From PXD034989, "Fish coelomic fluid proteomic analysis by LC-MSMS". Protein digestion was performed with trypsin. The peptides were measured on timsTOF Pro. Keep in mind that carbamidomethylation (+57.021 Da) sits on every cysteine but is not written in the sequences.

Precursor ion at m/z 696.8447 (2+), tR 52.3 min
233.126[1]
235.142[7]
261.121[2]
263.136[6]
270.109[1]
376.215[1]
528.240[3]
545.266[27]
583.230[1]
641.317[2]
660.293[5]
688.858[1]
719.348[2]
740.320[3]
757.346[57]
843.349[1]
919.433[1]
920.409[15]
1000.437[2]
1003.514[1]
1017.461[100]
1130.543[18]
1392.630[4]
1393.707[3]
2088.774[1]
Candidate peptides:
* YVIPYPDGPTDR (confident, 99%)
Formula: C64H93N15O20
Calculated mass: 1391.6721 Da
Precursor error: +1.9 ppm
Observed mass: 1391.675 Da
Assignments: y9 = 1017.461 | y7 = 757.346 | y5 = 545.266 | y10 = 1130.543 | y8 = 920.409 | a2 = 235.142 | b2 = 263.136 | y6 = 660.293 | y7-NH3 = 740.320 | y5-NH3 = 528.240 | int PY = 261.121 | y9-NH3 = 1000.437 | int PY-CO = 233.126 | int PDG = 270.109 | int PDGPTD = 583.230